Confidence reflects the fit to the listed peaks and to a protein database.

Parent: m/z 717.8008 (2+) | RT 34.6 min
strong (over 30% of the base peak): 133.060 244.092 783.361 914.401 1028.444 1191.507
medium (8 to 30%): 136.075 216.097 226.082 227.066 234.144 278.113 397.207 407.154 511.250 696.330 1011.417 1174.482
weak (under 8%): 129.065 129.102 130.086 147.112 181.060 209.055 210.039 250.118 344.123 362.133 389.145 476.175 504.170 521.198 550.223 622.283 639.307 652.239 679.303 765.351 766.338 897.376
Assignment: DQYNMSGQNYSK [0.99]
Mods: none; Elemental formula: C59H87N17O23S; Precursor mass error: -0.8 ppm; Intensity explained: 84%; Cleavages seen: 10 of 11; Species: Brassica napus; Order taken from the database: D1-Q2
Fragment assignments:
y1-H2O 129.10
y1-NH3 130.09
imm(Y) 136.08
y1 147.11
a2 216.10
b2-H2O 226.08
b2-NH3 227.07
y2 234.14
b2 244.09
int(YN-CO) 250.12
int(YN) 278.11
b3-H2O 389.15
y3 397.21
b3 407.15
b4-NH3 504.17
y4 511.25
b4 521.20
y5-NH3 622.28
y5 639.31
b5 652.24
y6-NH3 679.30
y6 696.33
y7-H2O 765.35
y7-NH3 766.34
y7 783.36
y8-NH3 897.38
y8 914.40
y9-NH3 1011.42
y9 1028.44
y10-NH3 1174.48
y10 1191.51

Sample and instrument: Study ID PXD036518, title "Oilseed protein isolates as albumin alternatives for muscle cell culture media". The study tests bulk oilseed protein isolates from rapeseed, cottonseed and soybean as cheap replacements for recombinant albumin in serum-free media for bovine muscle stem cells. The isolates were characterized by shotgun proteomics to relate their protein composition to their function in culture. Sample conditions: organism: Brassica napus; material: rapeseed protein isolate; extract: alkaline extraction, acid precipitation, soluble at pH 7.2, ultrafiltration 3 kDa. The protease used was trypsin. The instrument in this experiment was Orbitrap Exploris 480; ions were fragmented by HCD.